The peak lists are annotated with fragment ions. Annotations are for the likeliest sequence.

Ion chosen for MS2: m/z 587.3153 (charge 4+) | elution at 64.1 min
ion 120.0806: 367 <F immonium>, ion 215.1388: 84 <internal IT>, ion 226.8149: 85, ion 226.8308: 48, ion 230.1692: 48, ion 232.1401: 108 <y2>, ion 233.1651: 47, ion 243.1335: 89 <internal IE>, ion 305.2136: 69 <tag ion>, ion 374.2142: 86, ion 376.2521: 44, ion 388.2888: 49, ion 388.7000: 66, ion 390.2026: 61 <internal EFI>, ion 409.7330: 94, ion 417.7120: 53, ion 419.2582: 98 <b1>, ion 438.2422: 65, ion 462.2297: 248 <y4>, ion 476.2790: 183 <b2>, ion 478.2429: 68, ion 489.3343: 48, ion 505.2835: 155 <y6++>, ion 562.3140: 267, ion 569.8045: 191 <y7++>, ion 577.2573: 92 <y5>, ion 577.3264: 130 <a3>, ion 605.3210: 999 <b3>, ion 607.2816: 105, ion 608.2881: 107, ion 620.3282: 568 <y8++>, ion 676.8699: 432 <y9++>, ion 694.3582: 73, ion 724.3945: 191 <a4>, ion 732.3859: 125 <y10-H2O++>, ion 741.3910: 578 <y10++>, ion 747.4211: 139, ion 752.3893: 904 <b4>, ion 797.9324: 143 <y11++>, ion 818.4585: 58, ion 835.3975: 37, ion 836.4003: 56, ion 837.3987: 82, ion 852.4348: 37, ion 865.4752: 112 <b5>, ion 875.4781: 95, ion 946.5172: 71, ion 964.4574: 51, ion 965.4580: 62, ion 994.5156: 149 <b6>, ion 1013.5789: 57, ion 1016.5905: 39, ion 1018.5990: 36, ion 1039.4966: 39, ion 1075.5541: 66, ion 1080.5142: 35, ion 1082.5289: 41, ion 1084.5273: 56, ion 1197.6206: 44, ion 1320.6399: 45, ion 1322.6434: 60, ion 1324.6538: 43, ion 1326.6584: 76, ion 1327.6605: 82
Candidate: [TMTpro]-NGEFIEITEK[TMTpro]DTEGR
Reliability: 0.99
Other contenders: nothing close
Molecular formula: C89[13C]14H166N22[15N]4O35
Calculated mass: 2345.2360 Da
Error: -1.7 ppm
Matched intensity: 69%
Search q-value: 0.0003
Observed mass: 2345.232 Da
Order not shown by the fragments: T12-E13, G14-R15

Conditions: Digested with trypsin. Analysis was carried out on Orbitrap Fusion Lumos.